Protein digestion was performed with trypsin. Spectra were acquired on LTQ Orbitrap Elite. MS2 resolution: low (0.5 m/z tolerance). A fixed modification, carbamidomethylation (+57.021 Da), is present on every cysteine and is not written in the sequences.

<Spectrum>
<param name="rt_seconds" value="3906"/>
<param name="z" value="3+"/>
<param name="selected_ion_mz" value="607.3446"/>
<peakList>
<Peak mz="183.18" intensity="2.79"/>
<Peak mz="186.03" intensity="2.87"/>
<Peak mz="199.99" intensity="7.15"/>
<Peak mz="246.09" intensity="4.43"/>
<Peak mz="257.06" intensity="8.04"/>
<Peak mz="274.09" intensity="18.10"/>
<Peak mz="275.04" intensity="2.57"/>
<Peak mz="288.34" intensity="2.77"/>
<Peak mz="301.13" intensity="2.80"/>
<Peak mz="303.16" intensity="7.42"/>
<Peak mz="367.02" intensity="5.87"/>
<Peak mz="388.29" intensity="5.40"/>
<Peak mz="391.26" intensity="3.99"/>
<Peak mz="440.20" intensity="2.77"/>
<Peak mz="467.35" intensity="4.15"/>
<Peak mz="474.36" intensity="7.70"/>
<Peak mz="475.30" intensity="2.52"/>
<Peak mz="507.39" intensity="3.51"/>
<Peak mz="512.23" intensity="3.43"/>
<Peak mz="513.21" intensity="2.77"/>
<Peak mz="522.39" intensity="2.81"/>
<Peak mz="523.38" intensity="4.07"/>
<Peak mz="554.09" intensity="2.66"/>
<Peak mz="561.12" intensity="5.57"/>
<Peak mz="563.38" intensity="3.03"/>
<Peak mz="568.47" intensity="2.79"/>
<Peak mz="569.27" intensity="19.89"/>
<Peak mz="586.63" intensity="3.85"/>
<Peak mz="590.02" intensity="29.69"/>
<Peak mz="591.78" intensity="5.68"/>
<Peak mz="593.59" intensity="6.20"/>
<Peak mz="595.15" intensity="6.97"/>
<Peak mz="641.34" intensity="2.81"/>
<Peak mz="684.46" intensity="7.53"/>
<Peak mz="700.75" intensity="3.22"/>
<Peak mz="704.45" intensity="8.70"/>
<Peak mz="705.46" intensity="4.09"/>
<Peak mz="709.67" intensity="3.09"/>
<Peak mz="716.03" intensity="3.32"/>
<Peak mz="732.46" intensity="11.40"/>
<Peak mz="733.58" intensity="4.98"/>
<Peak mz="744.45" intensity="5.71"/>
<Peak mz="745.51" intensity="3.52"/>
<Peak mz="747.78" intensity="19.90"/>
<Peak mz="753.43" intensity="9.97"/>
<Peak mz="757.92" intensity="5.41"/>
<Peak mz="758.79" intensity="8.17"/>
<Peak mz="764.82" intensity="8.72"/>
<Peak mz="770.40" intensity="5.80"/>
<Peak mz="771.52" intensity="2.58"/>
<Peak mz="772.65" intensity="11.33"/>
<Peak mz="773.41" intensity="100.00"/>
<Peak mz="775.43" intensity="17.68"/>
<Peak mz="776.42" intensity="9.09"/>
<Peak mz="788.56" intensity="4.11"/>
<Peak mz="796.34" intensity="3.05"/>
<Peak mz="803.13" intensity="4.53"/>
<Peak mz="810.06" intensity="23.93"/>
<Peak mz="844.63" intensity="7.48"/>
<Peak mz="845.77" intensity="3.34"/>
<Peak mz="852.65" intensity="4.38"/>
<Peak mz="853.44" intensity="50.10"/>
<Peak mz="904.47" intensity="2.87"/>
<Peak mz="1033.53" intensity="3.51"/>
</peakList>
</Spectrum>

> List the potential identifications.
1. LTGIKKFQEAVEEVTK (prob. 0.98)

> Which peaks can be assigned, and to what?
257.06 is b5^2, 523.38 is b9^2, 590.02 is y10^2, 641.34 is b6, 704.45 is y6, 705.46 is y6 iso1, 775.43 is y7, 776.42 is y7 iso1, 788.56 is b7, 904.47 is y8

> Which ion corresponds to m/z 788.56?
That's b7 at m/z 788.56, in other words the first 7 residues (LTGIKKF), charge 1+.

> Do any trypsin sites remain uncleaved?
2 in total, after K5 and K6.

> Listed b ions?
b5, b6, b7 and b9.